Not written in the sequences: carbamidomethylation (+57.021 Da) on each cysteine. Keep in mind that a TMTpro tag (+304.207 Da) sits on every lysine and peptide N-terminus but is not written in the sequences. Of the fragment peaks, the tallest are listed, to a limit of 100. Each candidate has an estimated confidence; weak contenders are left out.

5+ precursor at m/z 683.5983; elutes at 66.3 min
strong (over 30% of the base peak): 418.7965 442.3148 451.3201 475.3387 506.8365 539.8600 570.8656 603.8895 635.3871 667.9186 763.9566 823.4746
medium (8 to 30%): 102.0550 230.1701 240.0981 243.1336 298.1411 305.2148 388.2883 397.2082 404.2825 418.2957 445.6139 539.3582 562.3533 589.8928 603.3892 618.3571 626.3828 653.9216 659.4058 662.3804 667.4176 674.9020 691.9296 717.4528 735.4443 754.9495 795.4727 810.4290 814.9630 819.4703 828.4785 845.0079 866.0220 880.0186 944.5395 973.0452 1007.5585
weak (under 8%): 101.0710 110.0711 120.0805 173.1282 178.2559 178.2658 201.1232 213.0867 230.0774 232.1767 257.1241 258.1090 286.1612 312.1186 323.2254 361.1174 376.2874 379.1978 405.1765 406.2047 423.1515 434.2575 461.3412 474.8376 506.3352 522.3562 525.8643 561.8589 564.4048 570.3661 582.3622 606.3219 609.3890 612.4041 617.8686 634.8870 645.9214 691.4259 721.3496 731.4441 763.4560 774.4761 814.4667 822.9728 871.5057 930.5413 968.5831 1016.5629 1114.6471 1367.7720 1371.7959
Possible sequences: {"VKLEQQVD[-18.0106]DLEGSLEQEKK": 0.45, "VKLEQQVDD[-18.0106]LEGSLEQEKK": 0.45}
The site of the modification is ambiguous.
Fragment matches (first sequence): {"667.9186": "b6++", "539.8600": "b4++", "603.8895": "b5++", "823.4746": "b9++", "635.3871": "y5++", "763.9566": "y8++", "475.3387": "b3++", "451.3201": "y1", "570.8656": "y4++", "418.7965": "b2++", "506.8365": "y3++", "442.3148": "y2++", "880.0186": "b10++", "944.5395": "b11++", "691.9296": "y6++", "1007.5585": "b13-H2O++", "828.4785": "y9++", "562.3533": "y4-NH3++", "240.0981": "internal EQ-H2O", "305.2148": "cleaved tag", "717.4528": "b7++", "735.4443": "y7++", "404.2825": "b1", "626.3828": "y5-H2O++", "102.0550": "immonium E", "659.4058": "b6-NH3++", "973.0452": "b12++", "819.4703": "y9-H2O++", "754.9495": "y8-H2O++", "814.9630": "b9-NH3++", "243.1336": "internal LE", "258.1090": "internal EQ", "101.0710": "immonium Q", "561.8589": "y4-H2O++", "173.1282": "internal SL-CO", "1016.5629": "b13++", "312.1186": "internal VD[-18.0106]D", "201.1232": "internal SL", "257.1241": "internal QQ", "376.2874": "a1", "814.4667": "b9-H2O++", "871.5057": "b10-NH3++"}

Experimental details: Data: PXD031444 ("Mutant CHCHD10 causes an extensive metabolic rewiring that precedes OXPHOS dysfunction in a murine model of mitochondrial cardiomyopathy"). The sample was obtained from Mus musculus. The sample: material: heart. The digestion used trypsin. Which instrument and fragmentation? Orbitrap Fusion Lumos and HCD.